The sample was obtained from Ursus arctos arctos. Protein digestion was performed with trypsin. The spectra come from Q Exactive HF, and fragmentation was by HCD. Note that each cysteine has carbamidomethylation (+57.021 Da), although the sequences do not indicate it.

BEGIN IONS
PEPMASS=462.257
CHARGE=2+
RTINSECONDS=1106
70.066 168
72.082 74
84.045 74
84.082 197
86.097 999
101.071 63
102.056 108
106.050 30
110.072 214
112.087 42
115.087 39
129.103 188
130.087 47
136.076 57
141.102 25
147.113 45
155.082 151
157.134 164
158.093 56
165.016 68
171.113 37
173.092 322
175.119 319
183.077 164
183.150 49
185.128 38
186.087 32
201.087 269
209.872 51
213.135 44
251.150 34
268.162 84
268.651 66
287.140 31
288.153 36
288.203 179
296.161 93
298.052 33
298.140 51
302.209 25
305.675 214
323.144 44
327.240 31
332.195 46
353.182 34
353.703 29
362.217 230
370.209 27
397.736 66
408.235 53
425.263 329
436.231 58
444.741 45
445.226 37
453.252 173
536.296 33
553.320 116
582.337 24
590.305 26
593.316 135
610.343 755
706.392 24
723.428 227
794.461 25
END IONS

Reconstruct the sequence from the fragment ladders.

The neutral mass of the precursor (m/z 462.257, 2+) is 922.499 Da.

The y series goes from the C-terminus, and its starting value is water plus a proton (19.018):
y1 175.119: +156.101 = R
y2 288.203: +113.084 = L/I
y3 425.263: +137.060 = H
y4 553.320: +128.057 = Q
y5 610.343: +57.023 = G
y6 723.428: +113.085 = L/I
y7 794.461: +71.033 = A
Going from the last y ion to the whole peptide (MH+): 129.05 = E

The peptide matched here is EALGQHLR; its mass is calculated as 922.498 Da. These steps cannot tell L from I.

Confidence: high
Assignments:
- 84.045: Imm-E-H2O
- 86.097: Imm-L/I
- 101.071: Imm-Q
- 102.056: a1
- 110.072: Imm-H
- 112.087: Imm-R-NH3
- 157.134: internal-AL-CO
- 158.093: y1-NH3
- 171.113: internal-LG
- 173.092: a2
- 175.119: y1
- 183.077: b2-H2O
- 185.128: internal-AL
- 186.087: internal-GQ
- 201.087: b2
- 251.150: internal-HL
- 268.651: y4-NH3++
- 288.203: y2
- 296.161: b3-H2O
- 305.675: y5++
- 353.182: b4-H2O
- 353.703: y6-NH3++
- 362.217: y6++
- 370.209: internal-ALGQ
- 397.736: y7++
- 408.235: y3-NH3
- 425.263: y3
- 436.231: internal-LGQH
- 453.252: precursor-H2O++
- 536.296: y4-NH3
- 553.320: y4
- 593.316: y5-NH3
- 610.343: y5
- 723.428: y6
- 794.461: y7